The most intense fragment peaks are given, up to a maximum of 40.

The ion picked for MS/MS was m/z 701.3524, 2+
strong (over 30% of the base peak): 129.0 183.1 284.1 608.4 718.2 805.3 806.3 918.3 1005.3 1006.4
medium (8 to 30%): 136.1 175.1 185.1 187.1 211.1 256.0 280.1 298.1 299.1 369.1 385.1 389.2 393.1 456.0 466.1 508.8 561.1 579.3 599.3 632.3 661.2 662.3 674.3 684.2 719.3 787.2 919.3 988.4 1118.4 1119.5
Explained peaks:
y_1	175.1
b_2	187.1
a_3	256.0
b_3	284.1
a_4	369.1
a_5	456.0
b_5-H2O	466.1
b_6-H2O	579.3
y_12-H2O²⁺	599.3
y_12²⁺	608.4
y_6	661.2
y_6 iso1	662.3
b_7	684.2
y_7	718.2
y_7 iso1	719.3
y_8-H2O	787.2
y_8	805.3
y_8 iso1	806.3
y_9	918.3
y_9 iso1	919.3
y_10-NH3	988.4
y_10	1005.3
y_10 iso1	1006.4
y_11	1118.4
y_11 iso1	1119.5
First choice: DAPLSLSGPSSTNR (confident, 99%)
Calculated mass: 1400.6896 Da; Explained intensity: 72%; Bonds covered: 8 of 13; Source protein: Exosome complex component RRP40 (exosc3.L, Q58E93); Residues: 28-41; Taxon: Xenopus laevis; Measured neutral mass: 1400.690 Da

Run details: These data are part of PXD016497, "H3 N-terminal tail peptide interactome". The sample material stems from Xenopus laevis. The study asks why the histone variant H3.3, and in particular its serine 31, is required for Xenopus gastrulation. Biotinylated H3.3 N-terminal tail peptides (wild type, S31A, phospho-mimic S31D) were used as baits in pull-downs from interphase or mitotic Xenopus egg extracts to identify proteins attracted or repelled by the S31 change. Recorded for this sample: material: egg extract; extract: biotinylated H3.3 N-terminal tail peptide pull-down, streptavidin beads. The peptides result from digestion with trypsin. Acquisition details: instrument Orbitrap Fusion, fragmentation HCD. The fragment scans are low resolution (about ±0.5 m/z).